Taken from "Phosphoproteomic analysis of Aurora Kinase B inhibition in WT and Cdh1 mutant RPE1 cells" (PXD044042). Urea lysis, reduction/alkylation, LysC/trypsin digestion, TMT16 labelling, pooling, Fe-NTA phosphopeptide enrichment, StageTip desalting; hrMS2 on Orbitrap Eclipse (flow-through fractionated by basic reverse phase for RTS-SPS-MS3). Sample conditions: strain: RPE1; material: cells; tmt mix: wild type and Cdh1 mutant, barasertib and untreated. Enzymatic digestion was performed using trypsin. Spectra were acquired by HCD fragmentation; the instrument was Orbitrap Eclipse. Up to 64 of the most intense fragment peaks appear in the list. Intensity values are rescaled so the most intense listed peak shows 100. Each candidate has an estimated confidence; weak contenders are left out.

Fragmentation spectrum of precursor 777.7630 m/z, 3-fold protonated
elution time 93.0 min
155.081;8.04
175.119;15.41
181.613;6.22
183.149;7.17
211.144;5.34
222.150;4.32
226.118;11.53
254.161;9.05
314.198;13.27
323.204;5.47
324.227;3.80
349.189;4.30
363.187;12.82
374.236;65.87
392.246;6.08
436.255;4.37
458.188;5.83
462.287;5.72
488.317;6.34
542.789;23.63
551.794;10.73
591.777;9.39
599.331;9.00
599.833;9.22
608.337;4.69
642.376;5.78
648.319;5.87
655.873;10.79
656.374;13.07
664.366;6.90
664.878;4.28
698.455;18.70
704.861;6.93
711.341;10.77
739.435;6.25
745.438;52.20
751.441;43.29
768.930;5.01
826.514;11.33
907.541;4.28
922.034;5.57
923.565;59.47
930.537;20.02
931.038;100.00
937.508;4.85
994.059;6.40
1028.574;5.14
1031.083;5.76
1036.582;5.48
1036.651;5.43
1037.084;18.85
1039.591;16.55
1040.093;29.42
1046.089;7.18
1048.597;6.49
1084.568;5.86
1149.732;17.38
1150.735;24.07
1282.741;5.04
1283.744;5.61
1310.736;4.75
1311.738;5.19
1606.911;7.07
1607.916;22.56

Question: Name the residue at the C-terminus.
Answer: Arginine, written R.

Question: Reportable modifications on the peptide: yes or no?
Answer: The answer is yes: a TMTpro tag on the N-terminus and phosphorylation on S1.

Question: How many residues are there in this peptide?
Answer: 19 residues long.

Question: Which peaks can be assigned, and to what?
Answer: 175.12: y1+; 488.32: y4+; 698.46: y6+; 826.51: y8+; 923.57: y9+; 462.29: y9++; 1036.65: y10+; 1149.73: y11+; 1606.91: y16+; 930.54: y18++; 363.19: b3++; 591.78: b8++; 648.32: b9++; 704.86: b10++; 314.20: b3-H3PO4++; 1084.57: b8-H3PO4+; 542.79: b8-H3PO4++; 599.33: b9-H3PO4++; 1310.74: b10-H3PO4+; 655.87: b10-H3PO4++; 226.12: internal PGA; 324.23: internal LLP; 436.26: internal PGAPI; 458.19: internal PTGSD; 599.83: b9-H3PO4++ M+1; 656.37: b10-H3PO4++ M+1; 1150.74: y11+ M+1; 1311.74: b10-H3PO4+ M+1

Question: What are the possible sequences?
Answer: (tmtpro)-S(ph)PRPTGSDLLPGAPILSLR, probability 0.99

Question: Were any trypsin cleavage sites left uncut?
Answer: It has none.

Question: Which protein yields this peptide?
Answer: Serine/threonine-protein kinase 11-interacting protein (STK11IP, Q8N1F8), residues 599 to 617.

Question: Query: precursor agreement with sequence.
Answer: From the calculated m/z, 777.7634, an error of -0.5 ppm follows.

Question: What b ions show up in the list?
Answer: b3, b8, b9 and b10.